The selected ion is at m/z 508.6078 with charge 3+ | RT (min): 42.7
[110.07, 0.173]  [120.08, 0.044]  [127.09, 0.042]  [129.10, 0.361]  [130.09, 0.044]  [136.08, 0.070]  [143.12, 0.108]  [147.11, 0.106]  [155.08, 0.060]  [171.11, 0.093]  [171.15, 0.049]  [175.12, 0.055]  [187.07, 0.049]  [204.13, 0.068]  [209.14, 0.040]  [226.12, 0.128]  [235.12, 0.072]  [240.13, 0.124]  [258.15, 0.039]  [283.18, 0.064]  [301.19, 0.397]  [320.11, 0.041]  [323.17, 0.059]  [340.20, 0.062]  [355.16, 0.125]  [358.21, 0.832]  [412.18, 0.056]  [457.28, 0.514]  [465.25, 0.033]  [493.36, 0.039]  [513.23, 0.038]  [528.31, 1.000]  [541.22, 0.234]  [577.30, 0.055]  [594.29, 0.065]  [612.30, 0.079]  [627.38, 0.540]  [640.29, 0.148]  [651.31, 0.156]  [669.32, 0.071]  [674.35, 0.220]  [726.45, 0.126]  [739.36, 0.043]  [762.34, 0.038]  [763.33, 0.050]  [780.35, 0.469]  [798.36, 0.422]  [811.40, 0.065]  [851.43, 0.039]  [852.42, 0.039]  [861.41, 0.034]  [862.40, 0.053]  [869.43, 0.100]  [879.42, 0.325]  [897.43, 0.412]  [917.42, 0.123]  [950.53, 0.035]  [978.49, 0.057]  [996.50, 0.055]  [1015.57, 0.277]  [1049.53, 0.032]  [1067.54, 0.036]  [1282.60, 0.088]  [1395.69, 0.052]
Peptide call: EKPQEGEVVAVGPGK
Confidence: 99%
Not ruled out: none
Mods: none
Chemical formula: C66H110N18O23
Calculated mass: 1522.7991 Da
Error: +1.6 ppm
Explained intensity: 80%
Backbone bonds with an ion: 11 of 14
Neutral mass: 1522.802 Da
Stretches of unproven order: E1-K2, P3-E5
Ion assignments:
528.31 → y6
358.21 → y4
627.38 → y7
457.28 → y5
780.35 → b7-H2O
798.36 → b7
897.43 → b8
301.19 → y3
129.10 → y1-H2O
879.42 → b8-H2O
541.22 → internal PQEGE
651.31 → b6-H2O
640.29 → internal PQEGEV
226.12 → internal PQ
726.45 → y8
355.16 → internal PQE
240.13 → b2-H2O
143.12 → internal VA-CO
147.11 → y1
869.43 → a8
171.11 → internal VA
612.30 → b5
669.32 → b6
204.13 → y2
594.29 → b5-H2O
283.18 → y3-H2O
340.20 → y4-H2O
155.08 → internal GP
978.49 → b9-H2O
412.18 → internal PQEG
996.50 → b9
187.07 → internal EG
130.09 → y1-NH3
127.09 → internal GP-CO
258.15 → b2
1067.54 → b10
465.25 → b4-H2O
1049.53 → b10-H2O

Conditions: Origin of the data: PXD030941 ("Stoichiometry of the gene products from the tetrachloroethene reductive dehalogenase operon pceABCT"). Digestion protease: trypsin. Spectra from Orbitrap Exploris 480.